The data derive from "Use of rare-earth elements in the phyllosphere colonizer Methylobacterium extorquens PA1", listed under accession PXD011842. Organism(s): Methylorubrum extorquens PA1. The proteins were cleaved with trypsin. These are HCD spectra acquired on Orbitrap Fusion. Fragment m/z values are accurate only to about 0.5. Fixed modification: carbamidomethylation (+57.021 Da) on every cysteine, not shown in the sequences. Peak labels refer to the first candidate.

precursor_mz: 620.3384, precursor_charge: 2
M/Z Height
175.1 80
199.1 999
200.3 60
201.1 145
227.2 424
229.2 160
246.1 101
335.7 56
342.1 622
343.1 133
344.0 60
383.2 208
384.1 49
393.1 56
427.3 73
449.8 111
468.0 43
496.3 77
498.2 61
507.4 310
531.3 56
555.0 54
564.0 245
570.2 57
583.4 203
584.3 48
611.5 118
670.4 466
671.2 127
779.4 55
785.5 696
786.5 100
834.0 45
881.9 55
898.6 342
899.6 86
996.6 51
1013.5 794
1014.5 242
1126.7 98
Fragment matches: y1+ +R at 175.1; y2+ +A at 246.1; y3+ +H at 383.2; y4+ +L at 496.3; y5+ +S at 583.4; y6+ +S at 670.4; y6++ at 335.7; y7+ +D at 785.5; y7++ at 393.1; y8+ +L at 898.6; y8++ at 449.8; y9+ +D at 1013.5; y9++ at 507.4; y10+ +L at 1126.7; y10++ at 564.0; b2+ +LL at 227.2; b3+ +D at 342.1; b5+ +LD at 570.2; y2-NH3+ at 229.2; y9-NH3+ at 996.6; y10-H2O++ at 555.0; a2+ at 199.1; a4+ at 427.3; p-H2O++ at 611.5; y3+ isotope at 384.1; y5+ isotope at 584.3; y6+ isotope at 671.2; y7+ isotope at 786.5; y8+ isotope at 899.6; y9+ isotope at 1014.5
Best hit: LLDLDSSLHAR 99%
Modifications: none | Formula: C53H90N16O18 | Share of listed intensity explained: 91% | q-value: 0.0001